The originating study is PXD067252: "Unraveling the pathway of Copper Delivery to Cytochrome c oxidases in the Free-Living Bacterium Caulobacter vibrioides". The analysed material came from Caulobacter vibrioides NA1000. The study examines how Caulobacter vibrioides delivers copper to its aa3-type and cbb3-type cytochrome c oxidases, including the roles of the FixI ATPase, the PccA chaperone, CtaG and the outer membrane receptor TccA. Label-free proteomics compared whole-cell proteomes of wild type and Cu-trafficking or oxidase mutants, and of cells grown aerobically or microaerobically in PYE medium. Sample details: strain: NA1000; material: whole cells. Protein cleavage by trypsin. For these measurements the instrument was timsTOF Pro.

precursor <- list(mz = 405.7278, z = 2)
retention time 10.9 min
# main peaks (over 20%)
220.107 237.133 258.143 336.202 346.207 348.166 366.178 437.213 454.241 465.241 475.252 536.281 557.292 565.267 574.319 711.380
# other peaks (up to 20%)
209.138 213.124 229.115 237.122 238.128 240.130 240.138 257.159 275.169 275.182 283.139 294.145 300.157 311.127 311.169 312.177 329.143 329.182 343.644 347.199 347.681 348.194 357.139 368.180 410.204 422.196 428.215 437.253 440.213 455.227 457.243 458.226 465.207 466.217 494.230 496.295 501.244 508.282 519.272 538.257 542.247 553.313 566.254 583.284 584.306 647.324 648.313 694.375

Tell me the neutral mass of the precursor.
From (m/z − 1.00728) × 2 we get 809.441 Da.

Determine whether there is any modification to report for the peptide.
No, none.

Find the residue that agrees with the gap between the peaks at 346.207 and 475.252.
The interval measures 129.045 and matches glutamate (E), residue mass 129.043.

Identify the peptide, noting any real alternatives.
VHVEAQK - very high, 99%

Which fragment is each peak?
209.138 a2, 229.115 int(VE), 237.133 b2, 238.128 y4^2+, 257.159 y2-H2O, 258.143 y2-NH3, 275.169 y2, 329.143 int(EAQ), 329.182 y3-NH3, 336.202 b3, 346.207 y3, 347.681 y6-NH3^2+, 348.166 int(HVE-H2O), 366.178 int(HVE), 428.215 int(VEAQ), 437.213 int(HVEA), 457.243 y4-H2O, 458.226 y4-NH3, 465.241 b4, 475.252 y4, 508.282 a5, 536.281 b5, 557.292 y5-NH3, 574.319 y5, 711.380 y6

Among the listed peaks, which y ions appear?
y2, y3, y4, y5 and y6.